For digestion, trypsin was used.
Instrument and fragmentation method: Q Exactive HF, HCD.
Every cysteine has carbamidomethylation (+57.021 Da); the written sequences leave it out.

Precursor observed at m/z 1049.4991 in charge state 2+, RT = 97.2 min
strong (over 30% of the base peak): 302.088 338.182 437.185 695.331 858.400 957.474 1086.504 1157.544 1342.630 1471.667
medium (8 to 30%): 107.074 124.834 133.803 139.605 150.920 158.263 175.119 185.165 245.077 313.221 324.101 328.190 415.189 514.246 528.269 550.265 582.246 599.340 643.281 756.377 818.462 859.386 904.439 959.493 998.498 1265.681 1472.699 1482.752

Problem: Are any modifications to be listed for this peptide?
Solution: No, none to report.

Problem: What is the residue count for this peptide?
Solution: The peptide has 18 residues.

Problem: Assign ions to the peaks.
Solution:
y1 +R: 175.119
y2 +Y: 338.182
y4 +ED: 582.246
y5 +L: 695.331
y6 +Y: 858.400
y7 +V: 957.474
y8 +E: 1086.504
y9 +A: 1157.544
y11 +GQ: 1342.630
y12 +E: 1471.667
b3 +IVD: 328.190
b5 +EG: 514.246
b7 +LE: 756.377
a2: 185.165
int DE: 245.077

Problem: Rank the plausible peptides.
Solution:
1. IVDEGLEGQAEVYLEDYR [high, 99%]

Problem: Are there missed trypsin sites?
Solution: None.

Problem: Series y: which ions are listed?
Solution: y1, y2, y4, y5, y6, y7, y8, y9, y11 and y12.